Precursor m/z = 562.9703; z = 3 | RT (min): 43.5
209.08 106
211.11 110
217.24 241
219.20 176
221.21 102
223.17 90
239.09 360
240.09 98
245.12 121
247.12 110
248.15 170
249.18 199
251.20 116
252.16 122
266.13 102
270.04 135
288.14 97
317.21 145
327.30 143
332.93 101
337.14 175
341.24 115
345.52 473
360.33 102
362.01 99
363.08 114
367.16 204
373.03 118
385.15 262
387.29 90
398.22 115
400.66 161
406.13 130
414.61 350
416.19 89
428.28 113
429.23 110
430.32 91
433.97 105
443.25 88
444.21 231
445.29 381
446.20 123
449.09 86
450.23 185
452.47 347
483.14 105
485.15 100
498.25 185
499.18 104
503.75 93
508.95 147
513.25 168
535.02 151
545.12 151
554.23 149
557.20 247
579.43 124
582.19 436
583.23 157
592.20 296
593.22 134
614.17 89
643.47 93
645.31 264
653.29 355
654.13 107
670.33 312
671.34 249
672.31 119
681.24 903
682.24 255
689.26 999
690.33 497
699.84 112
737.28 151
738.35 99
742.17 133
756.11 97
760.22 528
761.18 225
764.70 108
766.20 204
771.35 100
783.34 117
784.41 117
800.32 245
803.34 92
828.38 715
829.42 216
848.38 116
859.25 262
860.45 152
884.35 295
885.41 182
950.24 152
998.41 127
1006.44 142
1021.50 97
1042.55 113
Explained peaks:
ion	m/z
y2	248.15
y3	385.15
y4	498.25
y5	645.31
y6	760.22
y8	1006.44
y8(2+)	503.75
b6	582.19
b7	681.24
b7(2+)	341.24
b8	828.38
b8(2+)	414.61
b10	1042.55
y3-18	367.16
b6 M+1	583.23
b7 M+1	682.24
y6 M+1	761.18
b8 M+1	829.42
Putative peptide: AADRPAVFVDFLHTK
Certainty: 0.99
Alternative assignments: none in contention
Formula: C78H119N21O21; Monoisotopic mass: 1685.8889 Da; Share of listed intensity explained: 28%; Protein: Putative hydrolase YbfO (ybfO, O31455); Order taken from the database: A1-A6, T14-K15

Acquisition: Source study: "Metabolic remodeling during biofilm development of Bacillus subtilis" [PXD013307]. Sample from Bacillus subtilis subsp. subtilis NCIB 3610 = ATCC 6051 = DSM 10. Recorded for this sample: strain: NCIB 3610; material: pellicle biofilm cells; time: 32 h. enzyme=trypsin. Dissociation method: HCD. Fragments were measured at unit resolution, so match them within 0.5 m/z.